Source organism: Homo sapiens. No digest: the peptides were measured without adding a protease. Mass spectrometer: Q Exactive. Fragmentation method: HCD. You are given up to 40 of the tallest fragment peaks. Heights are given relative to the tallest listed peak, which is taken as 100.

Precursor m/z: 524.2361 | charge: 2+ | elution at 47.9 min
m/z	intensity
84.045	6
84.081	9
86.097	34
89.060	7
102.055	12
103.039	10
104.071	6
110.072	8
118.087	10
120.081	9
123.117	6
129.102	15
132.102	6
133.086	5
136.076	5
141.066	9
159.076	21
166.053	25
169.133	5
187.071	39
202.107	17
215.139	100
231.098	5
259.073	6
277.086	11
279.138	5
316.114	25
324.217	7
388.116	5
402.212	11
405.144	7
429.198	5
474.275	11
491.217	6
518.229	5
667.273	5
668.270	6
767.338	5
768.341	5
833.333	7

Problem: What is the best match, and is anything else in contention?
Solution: GEELQM[Oxidation]EPV 99%

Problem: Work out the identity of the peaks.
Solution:
m/z 215.139: y2
m/z 187.071: b2
m/z 86.097: Imm-L/I
m/z 316.114: b3
m/z 159.076: a2
m/z 102.055: Imm-E
m/z 277.086: internal M[Oxidation]E
m/z 118.087: y1
m/z 833.333: b7
m/z 405.144: internal QM[Oxidation]E
m/z 259.073: internal M[Oxidation]E-H2O
m/z 84.045: Imm-E-H2O
m/z 491.217: y4
m/z 518.229: internal ELQM[Oxidation]
m/z 429.198: b4

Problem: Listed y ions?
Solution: y1, y2 and y4.

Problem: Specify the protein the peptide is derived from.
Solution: Prenylated Rab acceptor protein 1 (RABAC1, Q9UI14), residues 177 to 185.

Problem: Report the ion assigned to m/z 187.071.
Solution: The peak at m/z 187.071 is b2: the first 2 residues (GE), charge 1+.

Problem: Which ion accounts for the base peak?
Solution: The peak at m/z 215.139 belongs to y2, i.e. the last 2 residues (PV), charge 1+.